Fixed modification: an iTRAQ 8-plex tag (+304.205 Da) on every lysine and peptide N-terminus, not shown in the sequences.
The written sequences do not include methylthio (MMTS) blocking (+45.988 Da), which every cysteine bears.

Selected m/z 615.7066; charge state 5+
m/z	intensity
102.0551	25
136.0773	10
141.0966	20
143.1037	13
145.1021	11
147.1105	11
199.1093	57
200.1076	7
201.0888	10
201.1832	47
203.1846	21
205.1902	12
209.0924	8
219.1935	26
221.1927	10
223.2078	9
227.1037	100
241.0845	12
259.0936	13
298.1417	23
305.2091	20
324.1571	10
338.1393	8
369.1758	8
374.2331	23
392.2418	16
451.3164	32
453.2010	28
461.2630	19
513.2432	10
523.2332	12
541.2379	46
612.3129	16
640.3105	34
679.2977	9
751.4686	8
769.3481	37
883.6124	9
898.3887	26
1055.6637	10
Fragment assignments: 541.2379 [b2]; 769.3481 [b4]; 640.3105 [b3]; 451.3164 [y1]; 898.3887 [b5]; 102.0551 [E immonium]; 305.2091 [intact tag]; 612.3129 [a3]; 392.2418 [b1]; 523.2332 [b2-H2O]; 513.2432 [a2]; 1055.6637 [y4]; 883.6124 [y2]; 369.1758 [int. PEAA]
Suggested sequence: SCVEEPEPEPEAAEGDGDKK
Probability correct: 90%
Formula: C108[13C]21H208N31[15N]3O47S2
Calculated mass: 3073.4988 Da
Precursor error: -0.7 ppm
Intensity explained: 36%
Cleavages seen: 8 of 19
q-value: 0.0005
From protein: Hepatoma-derived growth factor (HDGF, P51858)
Location: 107-126
Protein's organism: Homo sapiens
Measured neutral mass: 3073.497 Da

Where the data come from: The sample is from Homo sapiens. Sample details: strain: Calu-3; material: cells. The protein sample was treated with trypsin for digestion. The instrument was TripleTOF 5600.